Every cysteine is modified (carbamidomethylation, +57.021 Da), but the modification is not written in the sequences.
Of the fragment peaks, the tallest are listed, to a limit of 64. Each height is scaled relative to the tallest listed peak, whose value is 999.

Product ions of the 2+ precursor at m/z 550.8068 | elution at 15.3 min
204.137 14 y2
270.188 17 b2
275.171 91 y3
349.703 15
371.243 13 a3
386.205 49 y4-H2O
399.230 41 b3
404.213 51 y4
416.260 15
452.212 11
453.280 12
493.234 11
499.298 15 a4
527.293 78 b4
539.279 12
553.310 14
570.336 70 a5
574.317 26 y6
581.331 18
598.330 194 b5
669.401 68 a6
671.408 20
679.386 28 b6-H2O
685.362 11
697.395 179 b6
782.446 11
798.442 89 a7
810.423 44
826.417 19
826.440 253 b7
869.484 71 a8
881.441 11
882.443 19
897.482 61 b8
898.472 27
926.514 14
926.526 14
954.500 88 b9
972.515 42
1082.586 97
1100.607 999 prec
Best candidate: RLEQAVEAGK (0.99)
Formula: C46H81N15O16; Calculated monoisotopic mass: 1099.5986 Da; Mass error: +0.4 ppm; Bond coverage: 8 of 9; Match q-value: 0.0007; Protein: Large ribosomal subunit protein uL15 (rplO, B8H4F3); Residues: 81-90; Protein's organism: Caulobacter vibrioides

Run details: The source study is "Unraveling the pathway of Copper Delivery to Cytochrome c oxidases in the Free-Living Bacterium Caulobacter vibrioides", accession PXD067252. The sample originates from Caulobacter vibrioides NA1000. Sample details: strain: NA1000; material: whole cells. The digestion used trypsin. Instrument: timsTOF Pro.